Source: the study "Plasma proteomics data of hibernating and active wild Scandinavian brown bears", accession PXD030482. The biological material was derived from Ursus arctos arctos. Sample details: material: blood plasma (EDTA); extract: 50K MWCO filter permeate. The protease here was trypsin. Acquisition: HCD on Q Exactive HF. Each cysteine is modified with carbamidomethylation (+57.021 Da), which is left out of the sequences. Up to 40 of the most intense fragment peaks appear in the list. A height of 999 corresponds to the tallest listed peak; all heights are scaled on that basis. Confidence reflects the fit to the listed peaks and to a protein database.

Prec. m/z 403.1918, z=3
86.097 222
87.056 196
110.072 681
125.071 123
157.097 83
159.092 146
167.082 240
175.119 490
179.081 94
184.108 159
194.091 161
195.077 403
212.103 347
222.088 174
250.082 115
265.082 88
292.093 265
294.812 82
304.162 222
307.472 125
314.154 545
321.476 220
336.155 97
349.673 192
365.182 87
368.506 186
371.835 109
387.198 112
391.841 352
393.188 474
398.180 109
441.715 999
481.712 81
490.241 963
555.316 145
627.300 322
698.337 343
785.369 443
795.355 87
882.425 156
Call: NPNPSAHWER
Assignment confidence: secure
Could also be: n/a
Mods: none; Formula: C52H74N18O16; Monoisotopic mass: 1206.5530 Da; Precursor error: +0.5 ppm; Share of listed intensity explained: 70%; Bonds covered: 8 of 9; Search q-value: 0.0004
Peak labels:
m/z 175.119: y1
m/z 304.162: y2
m/z 490.241: y3
m/z 627.300: y4
m/z 314.154: y4^2
m/z 698.337: y5
m/z 349.673: y5^2
m/z 785.369: y6
m/z 393.188: y6^2
m/z 882.425: y7
m/z 441.715: y7^2
m/z 294.812: y7^3
m/z 212.103: b2
m/z 194.091: b2-18
m/z 195.077: b2-17
m/z 87.056: a1
m/z 184.108: a2
m/z 110.072: immonium H
m/z 159.092: immonium W